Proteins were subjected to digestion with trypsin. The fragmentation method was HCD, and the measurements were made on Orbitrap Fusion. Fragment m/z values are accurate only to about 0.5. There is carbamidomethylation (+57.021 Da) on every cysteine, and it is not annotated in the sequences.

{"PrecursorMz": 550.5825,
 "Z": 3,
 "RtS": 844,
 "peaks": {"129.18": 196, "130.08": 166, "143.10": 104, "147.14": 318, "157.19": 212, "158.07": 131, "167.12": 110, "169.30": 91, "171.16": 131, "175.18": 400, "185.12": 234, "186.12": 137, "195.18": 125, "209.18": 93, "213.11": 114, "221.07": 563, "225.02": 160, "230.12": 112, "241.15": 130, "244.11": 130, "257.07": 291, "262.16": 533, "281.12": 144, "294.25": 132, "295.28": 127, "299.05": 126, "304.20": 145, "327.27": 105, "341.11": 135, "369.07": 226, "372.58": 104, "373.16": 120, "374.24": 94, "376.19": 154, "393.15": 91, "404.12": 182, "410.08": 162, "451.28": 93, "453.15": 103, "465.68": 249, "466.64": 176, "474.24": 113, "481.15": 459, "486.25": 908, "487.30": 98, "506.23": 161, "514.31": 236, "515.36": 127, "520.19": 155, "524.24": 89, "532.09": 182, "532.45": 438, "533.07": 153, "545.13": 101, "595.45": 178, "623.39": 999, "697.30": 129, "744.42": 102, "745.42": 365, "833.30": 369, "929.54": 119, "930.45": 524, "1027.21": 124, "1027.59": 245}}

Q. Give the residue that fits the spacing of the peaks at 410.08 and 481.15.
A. Gap: 71.07 | Match: alanine (A) | Residue mass: 71.04

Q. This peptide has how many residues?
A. 16 amino acid residues.

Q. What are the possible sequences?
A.
- HGSQAAAPPPEDEEKS (prob. 99%)

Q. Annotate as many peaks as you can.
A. y7 = 833.30, y8 = 930.45, y8++ = 465.68, y9 = 1027.59, y9++ = 514.31, b2 = 195.18, b4 = 410.08, b5 = 481.15, b5++ = 241.15, b7 = 623.39, y4-H2O = 474.24, b4-NH3 = 393.15, a2 = 167.12

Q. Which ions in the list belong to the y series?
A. y7, y8 and y9.

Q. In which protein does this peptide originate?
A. T-complex protein 1 subunit gamma (AB1Y20_007381, A0AB34IXD6), residues 534 to 549.